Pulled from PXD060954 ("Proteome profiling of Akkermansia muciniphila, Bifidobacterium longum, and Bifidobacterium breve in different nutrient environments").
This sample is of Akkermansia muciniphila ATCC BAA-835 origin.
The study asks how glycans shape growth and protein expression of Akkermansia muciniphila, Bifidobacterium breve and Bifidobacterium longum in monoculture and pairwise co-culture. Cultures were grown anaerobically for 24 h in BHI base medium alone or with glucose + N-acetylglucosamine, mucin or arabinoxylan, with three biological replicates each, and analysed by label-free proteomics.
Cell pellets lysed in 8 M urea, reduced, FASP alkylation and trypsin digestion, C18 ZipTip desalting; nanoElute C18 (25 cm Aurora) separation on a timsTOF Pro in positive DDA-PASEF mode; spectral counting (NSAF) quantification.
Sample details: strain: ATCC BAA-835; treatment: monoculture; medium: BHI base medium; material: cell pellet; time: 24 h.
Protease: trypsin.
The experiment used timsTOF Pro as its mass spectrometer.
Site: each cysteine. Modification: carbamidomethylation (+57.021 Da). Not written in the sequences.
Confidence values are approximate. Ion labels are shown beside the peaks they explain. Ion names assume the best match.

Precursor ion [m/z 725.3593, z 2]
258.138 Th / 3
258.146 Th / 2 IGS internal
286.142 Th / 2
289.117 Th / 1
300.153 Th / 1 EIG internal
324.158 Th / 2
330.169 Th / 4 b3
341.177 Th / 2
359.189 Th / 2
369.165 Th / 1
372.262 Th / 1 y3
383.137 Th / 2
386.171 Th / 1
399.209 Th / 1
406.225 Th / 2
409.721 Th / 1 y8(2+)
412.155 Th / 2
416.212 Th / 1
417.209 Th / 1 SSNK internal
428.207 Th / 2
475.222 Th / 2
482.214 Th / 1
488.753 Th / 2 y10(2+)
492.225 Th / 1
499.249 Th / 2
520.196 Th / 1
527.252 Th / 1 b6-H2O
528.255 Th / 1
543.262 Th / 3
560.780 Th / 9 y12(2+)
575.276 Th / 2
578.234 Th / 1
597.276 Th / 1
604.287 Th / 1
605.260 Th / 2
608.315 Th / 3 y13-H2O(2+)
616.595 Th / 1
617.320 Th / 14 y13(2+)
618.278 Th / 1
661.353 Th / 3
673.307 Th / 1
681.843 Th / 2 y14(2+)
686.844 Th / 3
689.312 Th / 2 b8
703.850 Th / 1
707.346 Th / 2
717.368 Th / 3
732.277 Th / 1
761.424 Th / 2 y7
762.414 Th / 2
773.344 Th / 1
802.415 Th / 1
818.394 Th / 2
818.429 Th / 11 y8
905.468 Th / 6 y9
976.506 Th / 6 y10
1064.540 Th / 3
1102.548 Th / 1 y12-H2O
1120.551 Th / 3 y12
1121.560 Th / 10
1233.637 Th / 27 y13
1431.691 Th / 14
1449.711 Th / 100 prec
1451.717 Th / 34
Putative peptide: SEIGSASGTSSNKPK
Confidence: 99%
Chemical formula: C58H100N18O25 | Monoisotopic mass: 1448.7107 Da | Explained intensity: 61% | Bond coverage: 8 of 14 | Protein: Polysaccharide export protein (Amuc_2077, B2UPB5) | Residues: 78-92 | Peptide ends: one end was not made by the enzyme | Order not fixed by the main ion series: G4-S5, T9-N12, K13-K15